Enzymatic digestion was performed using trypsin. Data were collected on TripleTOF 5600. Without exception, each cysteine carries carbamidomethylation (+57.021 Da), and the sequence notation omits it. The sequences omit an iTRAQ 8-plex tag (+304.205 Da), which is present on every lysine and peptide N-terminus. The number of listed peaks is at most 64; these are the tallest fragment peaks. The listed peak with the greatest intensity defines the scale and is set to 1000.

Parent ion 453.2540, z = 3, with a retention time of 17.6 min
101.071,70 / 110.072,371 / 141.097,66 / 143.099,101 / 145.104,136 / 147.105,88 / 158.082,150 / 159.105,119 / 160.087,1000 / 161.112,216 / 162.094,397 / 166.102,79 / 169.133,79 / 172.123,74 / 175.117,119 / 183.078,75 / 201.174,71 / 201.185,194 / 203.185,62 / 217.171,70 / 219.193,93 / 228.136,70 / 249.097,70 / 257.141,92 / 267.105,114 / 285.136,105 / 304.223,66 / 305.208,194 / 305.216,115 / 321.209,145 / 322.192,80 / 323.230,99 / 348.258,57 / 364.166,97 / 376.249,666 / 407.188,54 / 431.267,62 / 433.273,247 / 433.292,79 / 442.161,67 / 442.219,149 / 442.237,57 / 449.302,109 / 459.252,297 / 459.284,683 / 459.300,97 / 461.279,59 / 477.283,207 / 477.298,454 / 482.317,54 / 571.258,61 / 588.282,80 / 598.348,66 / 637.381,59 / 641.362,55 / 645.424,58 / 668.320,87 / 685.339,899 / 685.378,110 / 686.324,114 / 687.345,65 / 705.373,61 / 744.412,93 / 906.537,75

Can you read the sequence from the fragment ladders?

Neutral mass 1356.740 Da (precursor m/z 453.2540, 3+).

y series, C-terminal residue first, counted from water plus a proton (19.018):
y1 175.117: +156.099 = R
y2 322.192: +147.075 = F
y3 459.252: +137.060 = H
y4 588.282: +129.030 = E
y5 685.339: +97.057 = P
From: last y ion; to: whole peptide (MH+); difference: 672.41 = a gap of unknown composition

b ions: N-terminus first, starting mass one proton (1.007):
b1 376.249: +375.242 = A with the terminal +304.21
b2 477.298: +101.049 = T

Joining the ladders at b 477.298 and y 685.339: 196.12 = a gap (could be P + V, in either order)

Sequence with mass gaps: AT<gap 196.12>PEHFR.

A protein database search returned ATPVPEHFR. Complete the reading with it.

196.12 = PV (calculated 196.121)
Its calculated mass is 1356.746 Da, and the precursor gives 1356.740.

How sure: 99%
Matched peaks:
110.072  Imm-H
175.117  y1
249.097  int. EH-H2O
267.105  int. EH
322.192  y2
348.258  a1
376.249  b1
442.219  y3-NH3
449.302  a2
459.252  y3
459.284  b2-H2O
477.298  b2
571.258  y4-NH3
588.282  y4
668.320  y5-NH3
685.339  y5